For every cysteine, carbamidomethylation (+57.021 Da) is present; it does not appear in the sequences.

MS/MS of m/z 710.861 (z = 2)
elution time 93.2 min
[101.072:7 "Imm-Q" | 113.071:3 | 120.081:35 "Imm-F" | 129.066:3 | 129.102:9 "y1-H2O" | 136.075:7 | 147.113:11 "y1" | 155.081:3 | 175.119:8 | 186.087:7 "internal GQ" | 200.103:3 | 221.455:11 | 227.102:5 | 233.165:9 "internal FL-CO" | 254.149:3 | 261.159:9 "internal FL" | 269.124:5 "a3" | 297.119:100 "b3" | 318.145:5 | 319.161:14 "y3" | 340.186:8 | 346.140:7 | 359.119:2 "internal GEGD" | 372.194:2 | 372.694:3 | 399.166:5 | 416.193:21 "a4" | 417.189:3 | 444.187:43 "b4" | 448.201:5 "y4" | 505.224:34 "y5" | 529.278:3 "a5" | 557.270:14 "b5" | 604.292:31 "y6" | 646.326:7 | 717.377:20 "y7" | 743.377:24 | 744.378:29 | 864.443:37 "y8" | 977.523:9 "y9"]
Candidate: [Gln->pyro-Glu]-QGQFLFIVGEGDK
Estimated probability: 0.99
Elemental formula: C66H97N15O20; Calculated monoisotopic mass: 1419.7034 Da; Explained intensity: 75%; Bond coverage: 9 of 12; Source protein: Bile acid-CoA:amino acid N-acyltransferase (BAAT, Q14032); Residues: 317-329; Observed mass: 1419.707 Da; Order not fixed by the main ion series: Q1-Q3, G11-D12

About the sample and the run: The sample was taken from Homo sapiens. MS2 fragmentation method: HCD.